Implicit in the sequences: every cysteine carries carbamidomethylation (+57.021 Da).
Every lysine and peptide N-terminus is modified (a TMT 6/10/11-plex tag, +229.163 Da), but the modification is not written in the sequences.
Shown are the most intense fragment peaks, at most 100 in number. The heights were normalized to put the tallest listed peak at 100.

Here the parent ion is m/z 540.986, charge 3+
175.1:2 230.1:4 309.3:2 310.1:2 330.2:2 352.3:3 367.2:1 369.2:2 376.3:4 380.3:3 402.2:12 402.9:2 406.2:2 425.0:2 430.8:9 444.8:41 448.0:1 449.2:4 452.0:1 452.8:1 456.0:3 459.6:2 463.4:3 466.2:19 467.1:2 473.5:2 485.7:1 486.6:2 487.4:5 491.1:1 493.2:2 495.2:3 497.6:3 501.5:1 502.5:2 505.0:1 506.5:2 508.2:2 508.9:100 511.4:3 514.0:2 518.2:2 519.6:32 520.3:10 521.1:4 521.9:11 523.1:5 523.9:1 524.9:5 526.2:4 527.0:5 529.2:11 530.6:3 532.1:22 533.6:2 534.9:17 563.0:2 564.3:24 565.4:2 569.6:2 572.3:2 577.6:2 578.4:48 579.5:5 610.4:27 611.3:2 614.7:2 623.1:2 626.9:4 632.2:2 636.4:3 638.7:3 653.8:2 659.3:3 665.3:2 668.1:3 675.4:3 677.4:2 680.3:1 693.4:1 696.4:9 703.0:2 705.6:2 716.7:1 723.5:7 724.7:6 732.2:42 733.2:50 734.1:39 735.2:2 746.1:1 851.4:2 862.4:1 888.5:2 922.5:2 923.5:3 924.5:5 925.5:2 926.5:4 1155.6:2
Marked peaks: 175.1 = y1 | 352.3 = y3-NH3 | 402.2 = b2 | 444.8 = b4++ | 466.2 = y4 | 467.1 = y4 isotope | 521.9 = b6++ | 534.9 = precursor-H2O+++ | 578.4 = b7++ | 610.4 = y9++ | 626.9 = b8++ | 636.4 = y6 | 668.1 = y10++ | 675.4 = b9++ | 733.2 = y7
Candidate: GDKEPGLPPPR 99%
PTMs: only the fixed ones; Calculated mass: 1619.9401 Da; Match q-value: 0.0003; From protein: Protein PRRC2A (PRRC2A, P48634); Species: Homo sapiens; Measured neutral mass: 1619.936 Da; Residues whose order the peaks leave open: K3-E4

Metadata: Sample species: Homo sapiens. The sample: fraction: 18. For digestion, trypsin was used. Which instrument and fragmentation? Orbitrap Fusion Lumos and CID. Low-resolution MS/MS; allow 0.5 m/z on fragment masses.